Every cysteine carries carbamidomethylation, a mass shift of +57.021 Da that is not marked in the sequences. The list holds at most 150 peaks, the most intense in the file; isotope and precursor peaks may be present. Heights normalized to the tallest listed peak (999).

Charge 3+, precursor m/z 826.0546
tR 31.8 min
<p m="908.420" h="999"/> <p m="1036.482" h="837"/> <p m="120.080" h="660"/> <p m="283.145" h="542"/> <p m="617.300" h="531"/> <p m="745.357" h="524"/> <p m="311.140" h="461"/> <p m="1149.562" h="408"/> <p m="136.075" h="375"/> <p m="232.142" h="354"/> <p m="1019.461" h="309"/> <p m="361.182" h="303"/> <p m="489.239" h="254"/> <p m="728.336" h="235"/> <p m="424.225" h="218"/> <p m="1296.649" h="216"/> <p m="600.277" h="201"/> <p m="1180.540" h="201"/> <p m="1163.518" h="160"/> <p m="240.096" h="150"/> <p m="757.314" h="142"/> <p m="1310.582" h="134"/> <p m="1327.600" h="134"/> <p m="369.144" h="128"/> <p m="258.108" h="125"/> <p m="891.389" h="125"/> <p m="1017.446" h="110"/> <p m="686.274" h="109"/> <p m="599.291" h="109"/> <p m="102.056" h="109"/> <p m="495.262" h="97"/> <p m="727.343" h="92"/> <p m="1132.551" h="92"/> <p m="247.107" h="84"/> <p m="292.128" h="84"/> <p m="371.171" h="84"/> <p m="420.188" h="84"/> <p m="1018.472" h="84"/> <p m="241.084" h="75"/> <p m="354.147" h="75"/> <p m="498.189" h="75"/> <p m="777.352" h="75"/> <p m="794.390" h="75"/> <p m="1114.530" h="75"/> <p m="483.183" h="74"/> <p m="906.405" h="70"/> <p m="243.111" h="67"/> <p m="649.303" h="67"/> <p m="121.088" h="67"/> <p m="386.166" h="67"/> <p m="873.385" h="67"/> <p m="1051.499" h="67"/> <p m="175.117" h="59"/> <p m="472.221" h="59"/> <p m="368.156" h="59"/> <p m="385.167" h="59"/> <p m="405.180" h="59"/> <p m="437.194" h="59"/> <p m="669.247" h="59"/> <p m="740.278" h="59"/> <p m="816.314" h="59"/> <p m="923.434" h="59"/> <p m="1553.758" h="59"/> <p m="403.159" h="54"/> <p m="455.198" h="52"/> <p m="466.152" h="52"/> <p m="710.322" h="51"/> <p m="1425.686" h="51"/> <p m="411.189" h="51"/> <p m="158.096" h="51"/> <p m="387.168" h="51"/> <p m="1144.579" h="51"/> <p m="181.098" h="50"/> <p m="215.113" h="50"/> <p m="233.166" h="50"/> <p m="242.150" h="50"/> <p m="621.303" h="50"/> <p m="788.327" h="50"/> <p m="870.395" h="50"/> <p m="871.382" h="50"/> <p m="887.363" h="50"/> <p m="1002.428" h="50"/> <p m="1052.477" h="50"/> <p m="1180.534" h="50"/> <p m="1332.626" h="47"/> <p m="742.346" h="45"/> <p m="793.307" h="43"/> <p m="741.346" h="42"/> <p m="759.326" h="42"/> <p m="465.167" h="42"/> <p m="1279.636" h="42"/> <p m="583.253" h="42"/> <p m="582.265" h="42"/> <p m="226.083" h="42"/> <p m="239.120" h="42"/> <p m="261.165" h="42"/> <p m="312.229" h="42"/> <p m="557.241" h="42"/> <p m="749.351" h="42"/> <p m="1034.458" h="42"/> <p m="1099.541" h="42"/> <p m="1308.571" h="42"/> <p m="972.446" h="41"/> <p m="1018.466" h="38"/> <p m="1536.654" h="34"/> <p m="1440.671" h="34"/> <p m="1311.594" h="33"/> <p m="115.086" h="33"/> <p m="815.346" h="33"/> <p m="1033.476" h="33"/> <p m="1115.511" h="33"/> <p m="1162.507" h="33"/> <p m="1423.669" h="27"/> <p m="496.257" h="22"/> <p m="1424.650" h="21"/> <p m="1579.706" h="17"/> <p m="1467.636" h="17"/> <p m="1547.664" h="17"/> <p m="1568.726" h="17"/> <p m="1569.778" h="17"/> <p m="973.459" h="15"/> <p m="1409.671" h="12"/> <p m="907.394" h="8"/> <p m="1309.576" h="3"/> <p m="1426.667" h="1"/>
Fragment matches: 175.117 (y1), 232.142 (y2), 361.182 (y3), 181.098 (y3^2), 489.239 (y4), 617.300 (y5), 745.357 (y6), 908.420 (y7), 1036.482 (y8), 1149.562 (y9), 1296.649 (y10), 1425.686 (y11), 1553.758 (y12), 311.140 (b2), 424.225 (b3), 495.262 (b4), 794.390 (b7), 923.434 (b8), 1051.499 (b9), 1180.534 (b10), 1327.600 (b11), 1440.671 (b12), 1568.726 (b13), 215.113 (y2-NH3), 472.221 (y4-NH3), 599.291 (y5-H2O), 600.277 (y5-NH3), 727.343 (y6-H2O), 728.336 (y6-NH3), 891.389 (y7-NH3), 1018.472 (y8-H2O), 1019.461 (y8-NH3), 1132.551 (y9-NH3), 1279.636 (y10-NH3), 1018.466 (y17-NH3^2), 649.303 (b6-NH3), 777.352 (b7-NH3), 906.405 (b8-NH3), 1033.476 (b9-H2O), 1034.458 (b9-NH3), 1162.507 (b10-H2O), 1163.518 (b10-NH3), 1310.582 (b11-NH3), 1423.669 (b12-NH3), 283.145 (a2), 242.150 (internal-LQ), 243.111 (internal-NQ), 258.108 (internal-QE), 292.128 (internal-QY), 368.156 (internal-QEQ-H2O), 371.171 (internal-AGNQ), 386.166 (internal-QEQ), 387.168 (internal-QEF-H2O), 405.180 (internal-QEF), 420.188 (internal-QYQ), 102.056 (imm E), 120.080 (imm F), 136.075 (imm Y), 1311.594 (b11-NH3 M+1)
ID: FYLAGNQEQEFLQYQQQEGR
Match probability: 99%
Modifications: none
Molecular formula: C110H158N30O36
Theoretical neutral mass: 2475.1455 Da
Precursor mass error: -1.4 ppm
Matched intensity: 75%
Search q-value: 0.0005
Organism: Cicer arietinum
Observed mass: 2475.142 Da
Order taken from the database: F1-Y2, G5-Q7

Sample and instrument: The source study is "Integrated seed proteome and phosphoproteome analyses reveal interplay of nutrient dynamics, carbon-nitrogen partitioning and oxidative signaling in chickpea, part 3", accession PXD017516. Sample organism: Cicer arietinum. Phosphoproteome study of chickpea seeds across three sequential developmental phases (nutrient synthesis, accumulation and utilization), spanning the photoheterotrophic developing seed to mature and germinating seeds. TiO2-enriched phosphopeptides from each phase were analysed in triplicate. Sample details: material: seed; extract: TiO2 phosphopeptide enrichment. Enzymatic digestion was performed using trypsin. Instrument used: TripleTOF 6600.